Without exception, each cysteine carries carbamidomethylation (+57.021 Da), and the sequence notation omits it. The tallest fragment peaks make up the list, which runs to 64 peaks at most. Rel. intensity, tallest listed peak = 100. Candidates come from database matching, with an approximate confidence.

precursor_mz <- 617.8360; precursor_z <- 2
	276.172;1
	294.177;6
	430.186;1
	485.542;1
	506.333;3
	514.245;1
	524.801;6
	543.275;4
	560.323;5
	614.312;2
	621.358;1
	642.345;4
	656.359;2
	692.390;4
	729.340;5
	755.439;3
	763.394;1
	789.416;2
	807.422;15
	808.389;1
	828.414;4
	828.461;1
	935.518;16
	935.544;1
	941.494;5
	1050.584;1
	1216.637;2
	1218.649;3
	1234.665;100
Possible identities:
1. DALKDADVLFK	99%
Molecular formula: C56H91N13O18 | Precursor error: -2.5 ppm | Intensity explained: 89% | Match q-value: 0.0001 | Species: Caulobacter vibrioides
Explained peaks: {"276.172": "y2-H2O", "294.177": "y2", "506.333": "y4", "524.801": "y9 2+", "543.275": "b5", "560.323": "y10 2+", "614.312": "b6", "621.358": "y5", "692.390": "y6", "729.340": "b7", "789.416": "y7-H2O", "807.422": "y7", "828.414": "b8", "935.518": "y8", "941.494": "b9", "1234.665": "prec"}

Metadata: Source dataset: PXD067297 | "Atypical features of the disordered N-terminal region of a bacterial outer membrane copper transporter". Taxonomy: Caulobacter vibrioides NA1000. The sample: strain: NA1000; medium: PYE. Digestion protease: trypsin. MS used: timsTOF Pro.